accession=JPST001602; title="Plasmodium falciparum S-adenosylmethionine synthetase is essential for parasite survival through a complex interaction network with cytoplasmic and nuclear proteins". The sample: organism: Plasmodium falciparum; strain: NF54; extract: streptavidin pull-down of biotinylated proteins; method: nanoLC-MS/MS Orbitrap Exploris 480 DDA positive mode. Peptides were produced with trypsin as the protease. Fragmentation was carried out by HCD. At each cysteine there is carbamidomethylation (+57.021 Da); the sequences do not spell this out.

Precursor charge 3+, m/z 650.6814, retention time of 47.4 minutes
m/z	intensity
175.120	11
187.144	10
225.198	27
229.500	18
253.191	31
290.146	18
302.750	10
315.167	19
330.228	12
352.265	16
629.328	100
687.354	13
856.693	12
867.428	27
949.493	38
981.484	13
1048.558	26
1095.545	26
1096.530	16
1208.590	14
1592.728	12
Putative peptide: KDTFDFLIDLIPLEDR [fairly high]
PTMs: none; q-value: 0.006; Stretches of unproven order: K1-L7, I8-D9, P12-E14
Annotated peaks: {"175.120": "y_1", "290.146": "y_2", "315.167": "y_5^2+", "629.328": "y_5", "867.428": "b_7", "1095.545": "b_9"}